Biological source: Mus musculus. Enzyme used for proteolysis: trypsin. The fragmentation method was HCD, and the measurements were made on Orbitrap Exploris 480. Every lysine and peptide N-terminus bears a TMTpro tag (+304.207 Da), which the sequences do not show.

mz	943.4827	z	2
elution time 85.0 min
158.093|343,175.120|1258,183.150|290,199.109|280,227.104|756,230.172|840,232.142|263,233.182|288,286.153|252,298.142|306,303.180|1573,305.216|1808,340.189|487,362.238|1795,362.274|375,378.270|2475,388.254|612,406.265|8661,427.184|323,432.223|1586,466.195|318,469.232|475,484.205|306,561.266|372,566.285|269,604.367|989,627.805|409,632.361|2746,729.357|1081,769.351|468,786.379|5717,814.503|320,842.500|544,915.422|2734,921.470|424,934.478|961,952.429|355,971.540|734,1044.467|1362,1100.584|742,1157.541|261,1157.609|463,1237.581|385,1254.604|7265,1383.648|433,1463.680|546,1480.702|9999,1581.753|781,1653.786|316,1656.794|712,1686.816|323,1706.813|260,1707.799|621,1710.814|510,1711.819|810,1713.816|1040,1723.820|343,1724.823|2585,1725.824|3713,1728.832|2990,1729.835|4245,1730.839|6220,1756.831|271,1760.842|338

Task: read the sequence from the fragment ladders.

The precursor's neutral mass is 1884.951 Da, given m/z 943.4827 and charge 2+.

y ions in order from the C-terminus, measured from water plus a proton (19.018):
y1 175.120: +156.102 = R
y2 232.142: +57.022 = G
y3 303.180: +71.038 = A
y4 432.223: +129.043 = E
y5 561.266: +129.043 = E
y7 729.357: +168.091 = a gap consistent with A + P
y8 786.379: +57.022 = G
y9 915.422: +129.043 = E
y10 1044.467: +129.045 = E
y11 1157.541: +113.074 = L/I
y12 1254.604: +97.063 = P
y13 1383.648: +129.044 = E
y14 1480.702: +97.054 = P
Spacing between the final y ion and MH+: 405.26 = T with the terminal +304.21

With a proton (1.007) as the starting point, the b ladder from the N-terminus reads:
b1 406.265: +405.258 = T with the terminal +304.21
b3 632.361: +226.096 = a gap consistent with E + P
b5 842.500: +210.139 = a gap consistent with L/I + P
b6 971.540: +129.040 = E
b7 1100.584: +129.044 = E
b8 1157.609: +57.025 = G

Together the steps give TPEPLEEG(168.091 Da)EEAGR, with each open stretch written as its mass. Leu and Ile weigh the same, so both are written L.

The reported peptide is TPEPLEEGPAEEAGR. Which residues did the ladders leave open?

168.091: PA, 168.090 by calculation
Whole peptide: calculated 1884.939 Da, measured 1884.951.

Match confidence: 0.99
Annotated peaks:
158.093	y1-NH3+
175.120	y1+
199.109	internal-PE-CO
227.104	internal-PE
232.142	y2+
286.153	y3-NH3+
298.142	internal-PAE
303.180	y3+
305.216	whole tag
340.189	internal-EPL
378.270	a1+
406.265	b1+
427.184	internal-PAEE
432.223	y4+
469.232	internal-EPLE
561.266	y5+
566.285	internal-PEPLE
604.367	a3+
627.805	y12++
632.361	b3+
729.357	y7+
769.351	y8-NH3+
786.379	y8+
814.503	a5+
842.500	b5+
915.422	y9+
934.478	precursor-H2O++
971.540	b6+
1044.467	y10+
1100.584	b7+
1157.541	y11+
1157.609	b8+
1237.581	y12-NH3+
1254.604	y12+
1383.648	y13+
1463.680	y14-NH3+
1480.702	y14+